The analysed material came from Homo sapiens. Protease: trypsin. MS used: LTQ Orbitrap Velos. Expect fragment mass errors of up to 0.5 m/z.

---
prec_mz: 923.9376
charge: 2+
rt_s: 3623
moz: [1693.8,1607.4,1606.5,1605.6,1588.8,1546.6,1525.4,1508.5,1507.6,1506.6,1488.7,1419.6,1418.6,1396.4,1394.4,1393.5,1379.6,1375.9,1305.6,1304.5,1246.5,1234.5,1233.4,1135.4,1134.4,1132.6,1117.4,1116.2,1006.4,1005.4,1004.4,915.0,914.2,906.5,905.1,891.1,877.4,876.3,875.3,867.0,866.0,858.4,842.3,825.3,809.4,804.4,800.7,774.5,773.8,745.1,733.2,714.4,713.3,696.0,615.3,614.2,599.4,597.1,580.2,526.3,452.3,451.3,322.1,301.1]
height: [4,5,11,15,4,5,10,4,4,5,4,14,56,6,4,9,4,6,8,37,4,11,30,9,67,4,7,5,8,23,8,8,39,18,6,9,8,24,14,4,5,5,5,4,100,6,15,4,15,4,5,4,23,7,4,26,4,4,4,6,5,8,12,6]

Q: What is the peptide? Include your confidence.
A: NDAKNAVEEYVYEFR
Confidence: confident, 99%

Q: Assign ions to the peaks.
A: [(301.1, "b3"), (322.1, "y2"), (451.3, "y3"), (526.3, "b5-NH3"), (614.2, "y4 or b6"), (713.3, "y5 or b7"), (773.8, "y12++"), (809.4, "y13++"), (825.3, "b8-NH3"), (842.3, "b8"), (876.3, "y6"), (877.4, "y6 isotope"), (1005.4, "y7"), (1006.4, "y7 isotope"), (1134.4, "y8"), (1135.4, "y8 isotope"), (1233.4, "b11 or y9"), (1304.5, "y10"), (1305.6, "y10 isotope"), (1379.6, "b12-NH3"), (1396.4, "b12"), (1418.6, "y11"), (1419.6, "y11 isotope"), (1508.5, "b13-NH3"), (1525.4, "b13"), (1546.6, "y12")]

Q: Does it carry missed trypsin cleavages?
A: Yes; the enzyme missed 1, after K4.

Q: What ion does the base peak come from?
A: The peak at m/z 809.4 belongs to y13++, i.e. the last 13 residues (AKNAVEEYVYEFR), charge 2+.

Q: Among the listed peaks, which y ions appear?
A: y2, y3, y6, y7, y8, y10, y11, y12 and y13.

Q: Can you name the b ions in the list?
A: b3, b8, b12 and b13.